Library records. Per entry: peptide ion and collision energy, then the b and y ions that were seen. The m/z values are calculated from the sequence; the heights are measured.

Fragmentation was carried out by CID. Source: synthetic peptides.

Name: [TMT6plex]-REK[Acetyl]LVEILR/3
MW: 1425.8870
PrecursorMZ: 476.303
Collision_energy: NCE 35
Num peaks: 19
175.12 19 y1
193.64 4 b1 2+
201.15 1 y3 2+
258.16 5 b2 2+
288.20 3 y2
315.20 2 y5 2+
343.21 10 b3 2+
386.27 13 b1
399.76 7 b4 2+
401.29 22 y3
449.29 15 b5 2+
456.80 3 y7 2+
513.81 100 b6 2+
515.31 52 b2
530.33 20 y4
570.35 66 b7 2+
629.40 18 y5
742.48 4 y6
912.59 2 y7

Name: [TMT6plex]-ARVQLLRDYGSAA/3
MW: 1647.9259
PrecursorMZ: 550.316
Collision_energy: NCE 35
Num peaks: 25
161.09 2 y2
229.16 8 b2 2+
301.21 2 b1
342.72 8 b4 2+
370.17 49 y7 2+
399.26 6 b5 2+
455.81 14 b6 2+
457.31 4 b2
468.21 18 y5
533.86 16 b7 2+
556.38 2 b3
583.24 100 y6
591.37 67 b8 2+
672.90 2 b9 2+
674.87 4 y12 2+
684.44 8 b4
701.41 10 b10 2+
739.34 6 y7
744.93 24 b11 2+
780.45 20 b12 2+
852.42 10 y8
910.60 2 b6
965.51 6 y9
1093.56 4 y10
1192.63 4 y11

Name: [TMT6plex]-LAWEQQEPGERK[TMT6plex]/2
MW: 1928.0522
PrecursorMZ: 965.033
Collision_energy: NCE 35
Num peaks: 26
343.25 11 b1
376.28 11 y1
414.29 17 b2
532.38 14 y2
600.37 14 b3
661.42 3 y3
665.35 1 y9 2+
718.44 2 y4
729.41 29 b4
758.39 6 y10 2+
777.40 8 b11 2+
793.91 11 y11 2+
815.49 100 y5
857.47 14 b5
944.54 12 y6
985.53 19 b6
1072.59 8 y7
1114.57 67 b7
1200.65 15 y8
1211.63 2 b8
1268.65 2 b9
1329.70 13 y9
1397.69 9 b10
1515.78 13 y10
1553.79 6 b11
1586.81 17 y11

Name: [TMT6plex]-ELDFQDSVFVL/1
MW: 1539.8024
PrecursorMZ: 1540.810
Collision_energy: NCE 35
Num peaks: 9
472.30 1 b2
587.32 20 b3
734.39 6 b4
862.45 11 b5
977.48 57 b6
1064.51 24 b7
1163.58 43 b8
1310.65 75 b9
1409.71 100 b10

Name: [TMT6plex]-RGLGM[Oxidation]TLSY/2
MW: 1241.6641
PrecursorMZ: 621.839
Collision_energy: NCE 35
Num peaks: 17
182.08 6 y1
269.11 22 y2
380.72 5 b5 2+
382.20 4 y3
386.27 8 b1
431.24 24 b6 2+
443.29 8 b2
483.24 4 y4
487.79 64 b7 2+
531.30 100 b8 2+
556.38 8 b3
760.43 5 b5
800.39 2 y7
857.41 5 y8
861.48 4 b6
974.57 16 b7
1061.60 5 b8

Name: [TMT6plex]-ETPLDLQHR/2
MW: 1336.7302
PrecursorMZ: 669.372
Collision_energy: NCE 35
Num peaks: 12
312.18 2 y2
359.21 12 b1
440.24 2 y3
460.26 12 b2
553.32 100 y4
582.32 5 b8 2+
785.42 94 b5
878.48 16 y7
898.51 3 b6
979.53 13 y8
1026.57 11 b7
1163.63 14 b8